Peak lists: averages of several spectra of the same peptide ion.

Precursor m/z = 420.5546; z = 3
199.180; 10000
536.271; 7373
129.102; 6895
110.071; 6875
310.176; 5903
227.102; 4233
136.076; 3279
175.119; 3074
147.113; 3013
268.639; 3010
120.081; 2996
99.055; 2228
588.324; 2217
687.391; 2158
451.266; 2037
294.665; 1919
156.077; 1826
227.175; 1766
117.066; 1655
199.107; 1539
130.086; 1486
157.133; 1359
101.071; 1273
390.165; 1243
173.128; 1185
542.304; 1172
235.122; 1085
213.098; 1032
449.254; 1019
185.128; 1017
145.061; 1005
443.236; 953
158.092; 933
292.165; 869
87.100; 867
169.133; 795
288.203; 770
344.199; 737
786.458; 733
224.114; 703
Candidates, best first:
- GSSNQVVHYLR | firm
PTMs: none
Chemical formula: C54H86N18O17
Monoisotopic mass: 1258.6418 Da
Cleavages seen: 7 of 10
Identified fragments:
ion	m/z
y1 +R	175.12
y2 +L	288.20
y3 +Y	451.27
y4 +H	588.32
y4²⁺	294.67
y5 +V	687.39
y5²⁺	344.20
y6 +V	786.46
b2 +GS	145.06
y1-NH3	158.09
y7-NH3²⁺	449.25
a2	117.07
Q immonium	101.07
H immonium	110.07
Y immonium	136.08

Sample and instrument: The origin of the sample is Escherichia coli. Dissociation method: HCD.